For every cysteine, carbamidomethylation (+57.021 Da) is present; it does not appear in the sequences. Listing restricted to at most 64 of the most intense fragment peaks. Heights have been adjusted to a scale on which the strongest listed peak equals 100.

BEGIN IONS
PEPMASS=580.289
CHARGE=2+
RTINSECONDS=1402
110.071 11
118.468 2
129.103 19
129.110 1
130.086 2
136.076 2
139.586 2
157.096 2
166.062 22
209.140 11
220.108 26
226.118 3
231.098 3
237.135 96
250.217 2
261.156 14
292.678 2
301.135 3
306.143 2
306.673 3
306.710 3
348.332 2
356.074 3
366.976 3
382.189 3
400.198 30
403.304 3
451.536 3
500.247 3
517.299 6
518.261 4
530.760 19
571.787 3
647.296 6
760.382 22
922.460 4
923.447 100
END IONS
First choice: VHYLEQQ(deam)NK (low, 55%) / VHYLEQ(deam)QNK (low, 40%)
Positional isomers that this scan does not fully resolve.
From protein: Neurofilament medium polypeptide (NEFM, P07197)
Residues: 119-127
Labelled peaks, taking the likeliest candidate: 261.156: y2; 518.261: y4; 647.296: y5; 760.382: y6; 923.447: y7; 530.760: y8 2+; 237.135: b2; 400.198: b3; 129.103: y1-H2O; 130.086: y1-NH3; 500.247: y4-H2O; 382.189: b3-H2O; 209.140: a2; 110.071: imm H; 136.076: imm Y

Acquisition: The sample was obtained from Homo sapiens. The proteins underwent trypsin digestion. The fragmentation method was HCD.